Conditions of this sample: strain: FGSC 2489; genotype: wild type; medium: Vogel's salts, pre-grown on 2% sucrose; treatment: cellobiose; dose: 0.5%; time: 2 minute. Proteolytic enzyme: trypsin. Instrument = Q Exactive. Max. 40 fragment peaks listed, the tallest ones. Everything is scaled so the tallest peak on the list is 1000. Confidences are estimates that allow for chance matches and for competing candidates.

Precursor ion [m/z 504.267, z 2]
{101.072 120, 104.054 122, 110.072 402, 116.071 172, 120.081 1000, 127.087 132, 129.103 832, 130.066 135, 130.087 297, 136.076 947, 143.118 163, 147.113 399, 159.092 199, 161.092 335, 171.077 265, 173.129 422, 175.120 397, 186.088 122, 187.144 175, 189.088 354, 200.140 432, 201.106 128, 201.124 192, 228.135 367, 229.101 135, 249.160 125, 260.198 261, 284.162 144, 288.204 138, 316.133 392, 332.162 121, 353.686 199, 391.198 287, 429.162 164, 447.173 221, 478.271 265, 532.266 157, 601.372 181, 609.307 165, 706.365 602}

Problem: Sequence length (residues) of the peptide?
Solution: It contains 9 residues.

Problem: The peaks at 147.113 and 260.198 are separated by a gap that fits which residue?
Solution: Measured gap 113.085 versus residue mass 113.084: a match to leucine or isoleucine (L/I).

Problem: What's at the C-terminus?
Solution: Lysine, K.

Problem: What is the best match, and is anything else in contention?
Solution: TSLPMSMLK
Est. probability: 99%

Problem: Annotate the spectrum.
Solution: 147.113 y1+; 260.198 y2+; 478.271 y4+; 609.307 y5+; 706.365 y6+; 353.686 y6++; 189.088 b2+; 129.103 y1-H2O+; 130.087 y1-NH3+; 171.077 b2-H2O+; 284.162 b3-H2O+; 161.092 a2+; 316.133 int. PMS; 332.162 int. SML; 447.173 int. PMSM; 104.054 imm M

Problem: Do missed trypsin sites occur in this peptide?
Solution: No site was missed.

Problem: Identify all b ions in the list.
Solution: b2.

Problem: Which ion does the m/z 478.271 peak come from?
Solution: That peak, m/z 478.271, is y4+: the last 4 residues (SMLK), charge 1+.